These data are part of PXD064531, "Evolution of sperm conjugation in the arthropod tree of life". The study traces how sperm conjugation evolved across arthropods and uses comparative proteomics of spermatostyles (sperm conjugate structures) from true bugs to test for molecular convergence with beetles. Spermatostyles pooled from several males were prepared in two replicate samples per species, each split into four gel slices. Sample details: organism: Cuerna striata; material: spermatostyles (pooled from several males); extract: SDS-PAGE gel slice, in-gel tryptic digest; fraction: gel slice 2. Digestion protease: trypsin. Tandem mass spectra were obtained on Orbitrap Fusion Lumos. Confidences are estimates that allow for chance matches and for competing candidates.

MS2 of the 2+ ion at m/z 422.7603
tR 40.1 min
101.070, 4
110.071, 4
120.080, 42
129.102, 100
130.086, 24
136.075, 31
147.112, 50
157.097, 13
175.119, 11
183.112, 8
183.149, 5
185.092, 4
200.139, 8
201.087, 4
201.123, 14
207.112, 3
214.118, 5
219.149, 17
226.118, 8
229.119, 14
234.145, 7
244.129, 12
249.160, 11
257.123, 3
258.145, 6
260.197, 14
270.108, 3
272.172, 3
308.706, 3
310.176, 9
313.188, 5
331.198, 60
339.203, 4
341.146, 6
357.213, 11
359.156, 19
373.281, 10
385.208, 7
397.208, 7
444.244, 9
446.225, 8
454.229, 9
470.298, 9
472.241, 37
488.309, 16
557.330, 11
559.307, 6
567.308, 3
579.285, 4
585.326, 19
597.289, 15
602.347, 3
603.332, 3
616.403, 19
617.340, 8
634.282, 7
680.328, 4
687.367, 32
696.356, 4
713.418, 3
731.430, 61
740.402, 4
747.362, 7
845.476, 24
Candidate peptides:
1. IDKDILK | 99%
PTMs: none; Chemical formula: C38H69N9O12; Calculated mass: 843.5066 Da; Precursor mass error: -0.6 ppm; Intensity explained: 51%; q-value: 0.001; Observed mass: 843.506 Da; Order not fixed by the main ion series: none
Peak assignments:
y1-H2O 129.102
y6 731.430
y1 147.112
b4 472.241
y1-NH3 130.086
y5 616.403
b5 585.326
int. DKD 359.156
y4 488.309
b2 229.119
a2 201.123
y2 260.197
a5 557.330
b3 357.213
y3 373.281
b4-H2O 454.229
y4-H2O 470.298
a4 444.244
b3-H2O 339.203
b5-H2O 567.308
y5²⁺ 308.706
y6-H2O 713.418
Apparently also in the isolation window: GVGAIDPSK/2 at m/z 422.23, with b2 157.097, b3 214.118, y2 234.145, y3 331.198, y4 446.225, y5 559.307, y7 687.367